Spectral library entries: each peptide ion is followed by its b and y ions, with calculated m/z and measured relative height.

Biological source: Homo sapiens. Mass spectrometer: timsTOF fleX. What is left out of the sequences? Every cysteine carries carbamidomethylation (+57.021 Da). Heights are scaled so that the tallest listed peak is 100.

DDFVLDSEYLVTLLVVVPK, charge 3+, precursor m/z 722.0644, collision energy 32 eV
378.130	72	b3
477.198	100	b4
541.371	58	y5
654.455	47	y6
705.309	65	b6
767.539	47	y7
792.341	90	b7
868.587	89	y8
921.384	74	b8
967.655	71	y9
1084.447	14	b9

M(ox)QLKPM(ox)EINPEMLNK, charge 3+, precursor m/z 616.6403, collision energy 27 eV
366.191	72	y6++
423.213	64	y7++
445.709	61	b7++
502.251	53	b8++
505.280	43	y4
544.276	50	y9++
559.273	55	b9++
634.323	34	y5
666.320	41	y11++
672.320	38	b11++
731.376	60	y6
786.910	100	y13++
845.419	33	y7
850.939	40	y14++
890.411	27	b7
958.503	35	y8
1003.495	7	b8
1087.545	38	y9
1117.538	13	b9

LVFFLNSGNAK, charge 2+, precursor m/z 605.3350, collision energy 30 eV
360.228	83	b3
476.246	48	y5
507.297	18	b4
590.289	100	y6
620.381	19	b5
703.373	40	y7
850.442	20	y8
997.510	65	y9

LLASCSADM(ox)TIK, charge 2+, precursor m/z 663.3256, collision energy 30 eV
545.275	36	b5
623.307	36	y5
694.344	91	y6
781.376	61	y7
941.407	62	y8
1028.439	39	y9
1099.476	100	y10

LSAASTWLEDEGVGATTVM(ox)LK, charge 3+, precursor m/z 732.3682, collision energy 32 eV
343.198	24	b4
407.232	17	y3
506.301	41	y4
531.277	5	b6
607.348	29	y5
618.811	39	y12++
683.332	10	y13++
708.396	52	y6
717.357	12	b7
739.874	39	y14++
779.433	16	y7
830.441	21	b8
832.914	20	y15++
836.455	100	y8
959.483	13	b9
992.544	30	y10
1074.510	22	b10
1260.574	30	b12

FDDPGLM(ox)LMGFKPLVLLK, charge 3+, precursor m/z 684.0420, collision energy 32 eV
260.197	39	y2
263.103	37	b2
378.130	29	b3
475.182	17	b4
532.204	36	b5
585.433	6	y5
645.288	22	b6
682.486	50	y6
703.419	24	y12++
759.961	60	y13++
788.472	24	y14++
810.581	12	y7
836.998	100	y15++
894.512	35	y16++
952.025	33	y17++
952.507	35	b17++
1014.671	22	y9
1036.448	25	b9

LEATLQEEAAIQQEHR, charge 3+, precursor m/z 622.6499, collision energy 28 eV
405.714	69	y6++
441.220	77	y3
569.279	61	y4
605.794	44	y10++
669.823	97	y11++
697.338	43	y5
726.365	100	y12++
776.889	62	y13++
812.408	78	y14++
876.929	74	y15++
985.484	76	b9
1081.538	14	y9

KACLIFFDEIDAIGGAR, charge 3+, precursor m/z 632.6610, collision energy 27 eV
246.156	67	y2
360.170	67	b3
360.199	60	y4
440.741	32	b7++
473.254	48	b4
473.283	100	y5
544.320	81	y6
586.338	85	b5
619.318	75	b10++
659.347	43	y7
676.831	85	b11++
712.350	83	b12++
733.407	65	b6
772.431	57	y8
848.922	52	y15++
861.432	56	b16++
880.475	69	b7
901.474	77	y9
995.502	9	b8
1016.501	9	y10
1124.544	58	b9
1237.629	59	b10

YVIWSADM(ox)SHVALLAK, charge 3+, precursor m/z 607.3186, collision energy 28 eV
331.234	27	y3
376.245	22	y7++
493.279	38	y9++
515.355	29	y5
550.792	49	y10++
562.302	25	b4
586.311	31	y11++
614.424	18	y6
629.827	45	y12++
722.866	61	y13++
751.482	28	y7
779.408	100	y14++
838.515	29	y8
985.550	29	y9
1100.577	5	y10
1171.614	12	y11
1258.646	5	y12

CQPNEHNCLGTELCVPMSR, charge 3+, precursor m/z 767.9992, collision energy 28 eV
393.191	35	y3
440.672	44	b7++
490.244	32	y4
496.239	42	y8++
575.273	58	y10++
577.229	48	b9++
589.313	19	y5
605.740	100	b10++
629.235	33	b5
656.264	53	b11++
720.785	53	b12++
749.343	14	y6
766.294	48	b6
777.327	88	b13++
857.343	33	b14++
862.427	17	y7
906.877	40	b15++
991.470	43	y8
1007.451	24	y17++
1092.518	46	y9
1149.539	33	y10
1153.451	37	b9

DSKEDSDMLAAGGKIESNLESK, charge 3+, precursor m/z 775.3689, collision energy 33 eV
331.161	50	b3
476.271	63	y4
511.211	60	b9++
552.798	46	y10++
575.231	43	b5
652.346	100	y13++
677.346	54	y6
774.409	58	y15++
777.290	17	b7
806.389	48	y7
824.380	43	b16++
908.330	30	b8
997.473	89	y19++
1021.414	24	b9
1061.520	56	y20++
1092.451	8	b10
1104.589	19	y10
1220.510	40	b12
1232.648	37	y12

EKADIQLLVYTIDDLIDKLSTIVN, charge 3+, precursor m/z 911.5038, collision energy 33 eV
446.261	87	y4
533.293	13	y5
646.377	62	y6
685.352	29	b6
774.472	59	y7
798.436	63	b7
889.499	63	y8
911.520	36	b8
922.506	71	b16++
1002.583	22	y9
1100.609	72	b19++
1144.125	100	b20++
1173.651	88	b10
1194.649	45	b21++
1251.191	67	b22++
1300.725	91	b23++
1502.810	49	b13